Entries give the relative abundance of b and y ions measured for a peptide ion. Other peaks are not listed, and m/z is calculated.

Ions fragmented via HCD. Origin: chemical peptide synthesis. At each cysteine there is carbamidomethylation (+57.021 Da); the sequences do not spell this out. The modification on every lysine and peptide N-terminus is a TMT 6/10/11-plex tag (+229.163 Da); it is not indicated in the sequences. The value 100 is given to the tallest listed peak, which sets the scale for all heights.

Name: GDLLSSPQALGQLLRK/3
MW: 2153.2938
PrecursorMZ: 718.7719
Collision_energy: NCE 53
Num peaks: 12
287.192 8 b1
376.276 22 y1
402.219 100 b2
515.303 46 b3
532.377 1 y2
628.387 20 b4
715.419 12 b5
802.451 10 b6
943.625 2 y6
1027.562 1 b8
1056.709 1 y7
1352.858 1 y10

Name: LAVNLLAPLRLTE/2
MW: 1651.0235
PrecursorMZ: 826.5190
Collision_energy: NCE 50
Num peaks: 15
148.060 5 y1
249.108 8 y2
343.254 100 b1
414.291 84 b2
513.360 36 b3
518.293 4 y4
627.403 74 b4
728.430 6 y6
740.487 27 b5
799.467 3 y7
853.571 7 b6
912.551 2 y8
924.608 2 b7
1025.635 1 y9
1139.678 1 y10

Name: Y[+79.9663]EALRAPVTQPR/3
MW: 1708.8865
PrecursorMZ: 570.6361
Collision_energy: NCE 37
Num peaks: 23
175.119 14 y1
272.172 17 y2
349.203 17 y6^2
384.722 3 y7^2
400.230 5 y3
462.772 19 y8^2
471.736 100 b5^2
473.200 6 b1
501.278 22 y4
507.255 33 b6^2
519.314 16 y9^2
554.833 27 y10^2
555.781 2 b7^2
600.346 9 y5
602.242 20 b2
605.315 18 b8^2
619.354 6 y11^2
655.839 7 b9^2
673.280 37 b3
697.399 65 y6
719.868 22 b10^2
768.436 40 y7
786.364 15 b4

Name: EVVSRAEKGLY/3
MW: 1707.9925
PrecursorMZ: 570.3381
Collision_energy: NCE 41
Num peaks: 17
182.081 20 y1
295.165 3 y2
359.213 67 b1
400.745 17 b5^2
458.281 100 b2
500.785 20 b7^2
533.316 5 y7^2
557.350 79 b3
576.832 11 y8^2
626.367 22 y9^2
644.382 28 b4
675.901 38 y10^2
709.445 37 y4
838.487 21 y5
909.524 35 y6
1000.562 20 b7
1152.657 6 y8

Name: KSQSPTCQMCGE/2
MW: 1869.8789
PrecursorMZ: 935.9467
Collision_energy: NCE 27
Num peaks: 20
365.113 20 y3
496.153 8 y4
544.329 7 b6^2
587.428 15 b1
624.212 7 y5
624.345 11 b7^2
688.374 67 b8^2
753.894 83 b9^2
784.242 7 y6
802.519 11 b3
833.909 100 b10^2
862.420 47 b11^2
889.551 34 b4
982.343 23 y8
1069.375 9 y9
1087.651 8 b6
1247.682 9 b7
1284.465 5 y11
1375.740 9 b8
1506.781 8 b9

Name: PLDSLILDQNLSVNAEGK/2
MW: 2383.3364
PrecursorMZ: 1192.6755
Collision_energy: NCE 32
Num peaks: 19
376.276 26 y1
433.297 50 y2
440.307 22 b2
555.334 100 b3
562.340 23 y3
633.377 21 y4
642.366 19 b4
747.420 42 y5
755.450 45 b5
868.534 62 b6
933.520 37 y7
981.618 26 b7
1046.604 17 y8
1096.645 54 b8
1160.647 15 y9
1224.704 9 b9
1288.706 19 y10
1403.733 15 y11
1516.817 10 y12

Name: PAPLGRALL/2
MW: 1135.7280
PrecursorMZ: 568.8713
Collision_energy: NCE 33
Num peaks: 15
132.102 6 y1
245.186 20 y2
316.223 4 y3
327.223 4 b1
398.260 100 b2
411.263 85 b6^2
446.782 28 b7^2
495.313 6 b3
503.324 86 b8^2
529.346 7 y5
608.397 29 b4
642.430 3 y6
665.418 13 b5
739.482 91 y7
810.520 21 y8

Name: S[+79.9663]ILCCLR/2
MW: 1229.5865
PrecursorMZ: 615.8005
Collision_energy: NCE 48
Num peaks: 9
175.119 100 y1
288.203 20 y2
397.169 19 b1
448.234 13 y3
510.253 4 b2
608.264 14 y4
623.337 9 b3
721.348 13 y5
834.432 6 y6